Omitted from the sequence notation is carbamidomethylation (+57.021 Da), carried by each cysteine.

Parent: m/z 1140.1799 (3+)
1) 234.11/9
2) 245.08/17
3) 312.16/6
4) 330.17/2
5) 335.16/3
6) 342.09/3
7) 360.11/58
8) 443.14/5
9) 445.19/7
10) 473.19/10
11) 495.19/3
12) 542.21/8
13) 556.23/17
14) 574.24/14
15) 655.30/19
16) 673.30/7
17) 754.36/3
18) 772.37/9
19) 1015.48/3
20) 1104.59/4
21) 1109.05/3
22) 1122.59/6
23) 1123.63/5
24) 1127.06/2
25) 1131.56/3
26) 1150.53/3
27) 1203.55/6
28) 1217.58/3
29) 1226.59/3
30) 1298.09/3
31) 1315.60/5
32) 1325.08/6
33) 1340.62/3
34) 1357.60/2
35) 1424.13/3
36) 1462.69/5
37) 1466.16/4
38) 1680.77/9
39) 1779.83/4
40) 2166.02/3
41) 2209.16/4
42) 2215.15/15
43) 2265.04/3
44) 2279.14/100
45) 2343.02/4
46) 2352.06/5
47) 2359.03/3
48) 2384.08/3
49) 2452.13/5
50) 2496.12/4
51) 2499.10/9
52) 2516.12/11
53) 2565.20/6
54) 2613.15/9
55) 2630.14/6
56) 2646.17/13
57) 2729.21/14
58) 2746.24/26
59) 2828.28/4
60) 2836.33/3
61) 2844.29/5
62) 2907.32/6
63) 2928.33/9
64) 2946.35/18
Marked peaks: y2+ (234.11) | b2+ (245.08) | internal-DIT-H2O (312.16) | internal-DIT (330.17) | y3+ (335.16) | b3-H2O+ (342.09) | b3+ (360.11) | a4+ (445.19) | b4+ (473.19) | y4+ (495.19) | b5-H2O+ (556.23) | b5+ (574.24) | b6-H2O+ (655.30) | b6+ (673.30) | b7-H2O+ (754.36) | b7+ (772.37) | y11+ (1203.55) | b22-H2O++ (1217.58) | y12+ (1340.62) | b27++ (1462.69) | y21-NH3+ (2343.02) | b22+ (2452.13) | y23-NH3+ (2499.10) | y23+ (2516.12) | b23+ (2565.20) | y24-NH3+ (2630.14) | y25-NH3+ (2729.21) | y25+ (2746.24) | y26-NH3+ (2828.28) | b27-NH3+ (2907.32) | y27-H2O+ (2928.33) | y27+ (2946.35)
Putative peptide: DEDITVVMGVNQDKYDAANHHVISNASCTTN
Probability: 90%
Formula: C140H220N42O54S2 | Calculated mass: 3417.5201 Da | Precursor mass error: -0.7 ppm | Intensity explained: 56% | Bonds covered: 14 of 30 | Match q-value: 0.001 | Source protein: Glyceraldehyde-3-phosphate dehydrogenase 2 (gap2, A0ABY3Z951) | Position in protein: 126-156 | Protein's organism: Streptomyces rimosus | Precursor neutral mass: 3417.518 Da | Termini: one end was not made by the enzyme | Residues the ladder does not order: D1-E2, G9-N19, H21-V22, S24-S27, T30-N31

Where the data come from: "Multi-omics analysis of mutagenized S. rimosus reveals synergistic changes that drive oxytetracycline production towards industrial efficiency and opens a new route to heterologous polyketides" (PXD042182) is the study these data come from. In terms of species, the sample is from Streptomyces rimosus subsp. rimosus. Sample details: material: cells. Proteins were digested with trypsin. The mass spectrometer used for acquisition was Q Exactive HF. Peaks come from MaxQuant's processed lists, in which most multiply charged fragments are given as 1+.